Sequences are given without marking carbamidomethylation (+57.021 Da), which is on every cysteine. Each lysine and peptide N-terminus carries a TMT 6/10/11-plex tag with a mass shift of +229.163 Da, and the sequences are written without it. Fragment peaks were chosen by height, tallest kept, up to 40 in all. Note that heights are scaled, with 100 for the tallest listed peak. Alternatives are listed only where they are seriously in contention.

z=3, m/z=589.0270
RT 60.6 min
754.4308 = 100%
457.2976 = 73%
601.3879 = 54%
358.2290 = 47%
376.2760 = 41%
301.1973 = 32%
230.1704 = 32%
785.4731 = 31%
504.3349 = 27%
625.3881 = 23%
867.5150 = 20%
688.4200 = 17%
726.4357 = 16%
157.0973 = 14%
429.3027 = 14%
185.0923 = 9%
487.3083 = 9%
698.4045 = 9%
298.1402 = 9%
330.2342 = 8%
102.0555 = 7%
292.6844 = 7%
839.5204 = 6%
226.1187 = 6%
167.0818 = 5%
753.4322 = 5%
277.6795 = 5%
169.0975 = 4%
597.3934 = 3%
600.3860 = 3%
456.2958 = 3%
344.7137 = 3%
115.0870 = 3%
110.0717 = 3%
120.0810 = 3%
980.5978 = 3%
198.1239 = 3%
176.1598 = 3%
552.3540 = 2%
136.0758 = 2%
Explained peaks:
754.43: b5
457.30: b2
601.39: y3
358.23: b1
376.28: y1
301.20: y3^2
230.17: cleaved tag
785.47: y5
504.33: y2
625.39: b4
867.52: b6
688.42: y4
726.44: a5
157.10: int(PS-CO)
429.30: a2
185.09: int(PS)
487.31: y2-NH3
298.14: int(PAE)
330.23: a1
102.06: imm(E)
292.68: y3-NH3^2
839.52: a6
226.12: int(PQ)
167.08: int(PS-H2O)
169.10: int(PA)
597.39: a4
344.71: y4^2
980.60: b7
198.12: int(PQ-CO)
Likeliest peptide: QVPAEILPSPQK
Conf.: almost certain, 99%
Runners-up: none in contention
Modifications: only the fixed ones
Chemical formula: C75[13C]8H139N17[15N]2O22
Calculated monoisotopic mass: 1764.0551 Da
Precursor mass error: +2.3 ppm
Bond coverage: 10 of 11
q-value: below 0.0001
Taxon: Mus musculus
Measured neutral mass: 1764.059 Da

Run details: Taxon: Mus musculus. Experimental condition: material: skeletal muscle. The proteins underwent trypsin digestion. Instrument | Q Exactive HF.